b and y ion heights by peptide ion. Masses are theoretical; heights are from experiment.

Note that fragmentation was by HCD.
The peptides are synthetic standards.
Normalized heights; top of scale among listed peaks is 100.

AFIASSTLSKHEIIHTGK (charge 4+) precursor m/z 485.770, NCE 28
147.113 [8%] (y1)
204.134 [4%] (y2)
219.113 [44%] (b2)
305.182 [10%] (y3)
332.197 [8%] (b3)
399.229 [3%] (y7^2+)
403.234 [2%] (b4)
442.241 [12%] (y4)
455.261 [5%] (y12^3+)
467.759 [8%] (y8^2+)
484.272 [8%] (y13^3+)
513.283 [34%] (y14^3+)
536.962 [65%] (y15^3+)
555.325 [7%] (y5)
574.656 [49%] (y16^3+)
575.322 [28%] (y10^2+)
623.679 [3%] (y17^3+)
631.864 [16%] (y11^2+)
668.409 [7%] (y6)
682.388 [19%] (y12^2+)
725.904 [40%] (y13^2+)
769.420 [100%] (y14^2+)
797.452 [6%] (y7)
804.939 [71%] (y15^2+)
934.510 [9%] (y8)
1149.637 [3%] (y10)

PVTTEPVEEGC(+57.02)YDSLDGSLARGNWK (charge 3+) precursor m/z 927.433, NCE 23
147.113 [1%] (y1)
197.128 [20%] (b2)
298.176 [14%] (b3)
333.192 [1%] (y2)
399.224 [6%] (b4)
494.770 [9%] (y9^2+)
504.257 [1%] (y4)
528.266 [36%] (b5)
552.283 [1%] (y10^2+)
625.319 [1%] (b6)
652.341 [3%] (y12^2+)
724.388 [2%] (b7)
731.395 [1%] (y6)
853.430 [2%] (b8)
871.402 [1%] (y15^2+)
899.912 [7%] (y16^2+)
964.434 [5%] (y17^2+)
982.473 [1%] (b9)
988.532 [7%] (y9)
1028.955 [5%] (y18^2+)
1078.489 [4%] (y19^2+)
1103.559 [3%] (y10)
1127.016 [100%] (y20^2+)
1191.537 [9%] (y21^2+)
1216.643 [1%] (y11)
1242.061 [13%] (y22^2+)
1292.585 [39%] (y23^2+)
1303.675 [3%] (y12)
1342.119 [4%] (y24^2+)
1418.702 [1%] (y13)

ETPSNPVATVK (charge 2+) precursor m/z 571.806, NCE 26
147.113 [2%] (y1)
231.098 [7%] (b2)
246.181 [1%] (y2)
307.697 [1%] (y6^2+)
347.229 [2%] (y3)
364.719 [1%] (y7^2+)
418.266 [3%] (y4)
456.761 [100%] (y9^2+)
507.285 [3%] (y10^2+)
517.334 [1%] (y5)
529.225 [1%] (b5)
614.387 [28%] (y6)
728.430 [8%] (y7)
815.462 [7%] (y8)
912.515 [29%] (y9)

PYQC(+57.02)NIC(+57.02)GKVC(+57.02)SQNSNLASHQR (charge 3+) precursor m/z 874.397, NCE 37
175.119 [38%] (y1)
261.123 [57%] (b2)
389.182 [39%] (b3)
527.268 [74%] (y4)
598.306 [100%] (y5)
663.255 [40%] (b5)
711.390 [30%] (y6)
776.340 [43%] (b6)
843.410 [32%] (y15^2+)
912.465 [46%] (y8)
1026.508 [64%] (y9)
1241.598 [48%] (y11)
1401.629 [45%] (y12)

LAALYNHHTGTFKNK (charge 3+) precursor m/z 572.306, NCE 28
147.113 [4%] (y1)
185.128 [38%] (b2)
256.166 [18%] (b3)
261.156 [6%] (y2)
369.250 [2%] (b4)
389.251 [1%] (y3)
398.222 [2%] (y7^2+)
460.741 [1%] (b8^2+)
466.751 [2%] (y8^2+)
511.264 [16%] (b9^2+)
535.281 [7%] (y9^2+)
539.775 [1%] (b10^2+)
592.302 [9%] (y10^2+)
673.834 [36%] (y11^2+)
694.388 [3%] (y6)
727.881 [2%] (b13^2+)
730.376 [23%] (y12^2+)
765.894 [100%] (y13^2+)
783.415 [1%] (b7)
784.902 [2%] (b14^2+)
795.436 [5%] (y7)
801.413 [41%] (y14^2+)
920.474 [1%] (b8)
932.495 [3%] (y8)
1069.554 [1%] (y9)

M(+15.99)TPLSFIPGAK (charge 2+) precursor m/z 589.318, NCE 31
147.113 [6%] (y1)
218.150 [2%] (y2)
249.090 [32%] (b2)
275.171 [3%] (y3)
372.224 [100%] (y4)
459.227 [1%] (b4)
465.276 [29%] (y9^2+)
485.308 [9%] (y5)
515.800 [1%] (y10^2+)
632.377 [9%] (y6)
719.409 [46%] (y7)
832.493 [18%] (y8)
929.545 [67%] (y9)
1030.593 [3%] (y10)

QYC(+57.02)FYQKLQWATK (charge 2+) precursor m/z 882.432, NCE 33
147.113 [44%] (y1)
248.160 [100%] (y2)
292.129 [61%] (b2)
319.198 [75%] (y3)
452.160 [52%] (b3)
505.277 [90%] (y4)
583.322 [9%] (y9^2+)
599.228 [22%] (b4)
633.336 [47%] (y5)
656.856 [9%] (y10^2+)
736.871 [45%] (y11^2+)
746.420 [68%] (y6)
762.292 [10%] (b5)
818.403 [22%] (y12^2+)
874.515 [40%] (y7)
890.350 [8%] (b6)
1002.573 [53%] (y8)
1131.529 [19%] (b8)
1165.636 [64%] (y9)
1259.588 [10%] (b9)
1312.705 [41%] (y10)
1472.735 [33%] (y11)

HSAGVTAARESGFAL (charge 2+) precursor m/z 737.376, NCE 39
132.102 [7%] (y1)
203.139 [7%] (y2)
225.098 [100%] (b2)
296.135 [8%] (b3)
353.157 [11%] (b4)
452.225 [6%] (b5)
494.261 [1%] (y5)
534.265 [1%] (b11^2+)
553.273 [2%] (b6)
562.776 [2%] (b12^2+)
623.304 [1%] (y6)
624.310 [2%] (b7)
636.310 [2%] (b13^2+)
671.829 [3%] (b14^2+)
695.347 [2%] (b8)
779.405 [4%] (y7)
850.442 [5%] (y8)
851.448 [2%] (b9)
921.479 [10%] (y9)
1022.527 [25%] (y10)
1121.595 [7%] (y11)
1124.544 [1%] (b12)
1178.616 [28%] (y12)
1249.654 [47%] (y13)
1271.613 [1%] (b13)
1336.686 [57%] (y14)

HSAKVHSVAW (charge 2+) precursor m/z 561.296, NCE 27
205.097 [15%] (y1)
225.098 [19%] (b2)
276.134 [19%] (y2)
374.198 [7%] (b7^2+)
423.733 [56%] (b8^2+)
424.230 [18%] (b4)
459.251 [100%] (b9^2+)
523.299 [7%] (b5)
747.390 [7%] (b7)
846.458 [12%] (b8)
897.494 [15%] (y8)
917.495 [8%] (b9)
984.526 [26%] (y9)

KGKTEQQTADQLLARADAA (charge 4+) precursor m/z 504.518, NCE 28
161.092 [11%] (y2)
186.124 [2%] (b2)
301.163 [1%] (b8^3+)
314.219 [1%] (b3)
344.193 [10%] (y7^2+)
405.870 [4%] (b11^3+)
451.241 [8%] (b8^2+)
486.759 [12%] (b9^2+)
503.257 [10%] (y5)
544.273 [58%] (b10^2+)
556.972 [4%] (b15^3+)
574.294 [100%] (y6)
580.651 [4%] (b16^3+)
608.302 [94%] (b11^2+)
618.994 [27%] (b17^3+)
642.673 [12%] (b18^3+)
664.844 [39%] (b12^2+)
672.367 [4%] (b6)
687.378 [87%] (y7)
721.386 [4%] (b13^2+)
800.462 [14%] (y8)
927.987 [4%] (b17^2+)
1087.538 [1%] (b10)

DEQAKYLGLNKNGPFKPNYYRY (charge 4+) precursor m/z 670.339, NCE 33
182.081 [22%] (y1)
245.077 [40%] (b2)
338.182 [7%] (y2)
373.135 [33%] (b3)
438.206 [54%] (y6^2+)
444.173 [20%] (b4)
501.246 [13%] (y3)
502.253 [16%] (y7^2+)
510.263 [3%] (b14^3+)
516.265 [7%] (y12^3+)
554.279 [6%] (y13^3+)
610.981 [8%] (y15^3+)
624.314 [15%] (y9^2+)
634.335 [2%] (b17^3+)
648.676 [7%] (y16^3+)
652.825 [36%] (y10^2+)
664.309 [17%] (y4)
687.854 [4%] (b12^2+)
703.030 [5%] (y17^3+)
709.846 [47%] (y11^2+)
735.331 [16%] (b6)
745.729 [10%] (y18^3+)
769.408 [7%] (y19^3+)
773.894 [15%] (y12^2+)
778.352 [24%] (y5)
830.915 [15%] (y13^2+)
848.415 [8%] (b7)
875.405 [100%] (y6)
887.457 [5%] (y14^2+)
902.473 [4%] (b16^2+)
905.436 [10%] (b8)
915.968 [14%] (y15^2+)
972.510 [10%] (y16^2+)
1003.500 [7%] (y7)
1018.520 [4%] (b9)
1054.042 [4%] (y17^2+)
1132.563 [3%] (b10)
1247.621 [2%] (y9)
1304.642 [4%] (y10)